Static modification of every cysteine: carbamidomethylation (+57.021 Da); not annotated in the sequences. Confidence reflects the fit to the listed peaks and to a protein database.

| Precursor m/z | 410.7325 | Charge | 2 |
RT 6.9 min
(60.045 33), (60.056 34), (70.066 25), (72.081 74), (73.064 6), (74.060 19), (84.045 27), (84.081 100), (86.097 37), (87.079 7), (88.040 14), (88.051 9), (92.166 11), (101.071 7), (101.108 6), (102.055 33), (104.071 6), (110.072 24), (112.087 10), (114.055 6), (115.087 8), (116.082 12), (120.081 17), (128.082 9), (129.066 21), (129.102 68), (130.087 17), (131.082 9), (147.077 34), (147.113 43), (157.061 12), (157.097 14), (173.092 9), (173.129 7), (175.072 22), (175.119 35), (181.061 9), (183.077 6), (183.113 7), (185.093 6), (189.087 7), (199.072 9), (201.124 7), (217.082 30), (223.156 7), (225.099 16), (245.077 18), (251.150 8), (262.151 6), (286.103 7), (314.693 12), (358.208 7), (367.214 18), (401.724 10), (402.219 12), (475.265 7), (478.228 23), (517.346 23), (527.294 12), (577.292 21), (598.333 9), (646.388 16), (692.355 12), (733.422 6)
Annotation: y1 at 147.113, y4 at 517.346, y5 at 646.388, y6 at 733.422, y6²⁺ at 367.214, b2 at 175.072, y1-H2O at 129.102, y1-NH3 at 130.087, y5-H2O²⁺ at 314.693, y6-H2O²⁺ at 358.208, b2-H2O at 157.061, b3-H2O at 286.103, a1 at 60.045, a2 at 147.077, parent-H2O²⁺ at 401.724, parent-NH3²⁺ at 402.219, imm(T) at 74.060, imm(E-H2O) at 84.045, imm(K-NH3) at 84.081, imm(L/I) at 86.097, imm(K) at 101.108, imm(E) at 102.055, imm(R-NH3) at 112.087
ID: SSETLRK
How sure: 0.98
Could also be: none
Mods: none; Elemental formula: C33H61N11O13; Theoretical neutral mass: 819.4450 Da; Cleavages seen: 4 of 6; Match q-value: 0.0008; Observed mass: 819.450 Da

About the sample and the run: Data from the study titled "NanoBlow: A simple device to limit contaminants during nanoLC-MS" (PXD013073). Biological source: Mus musculus. Experimental condition: material: brain tryptic digest; dose: 500 ng peptide injected. The digestion used trypsin. The instrument was Q Exactive, and the fragmentation method was HCD.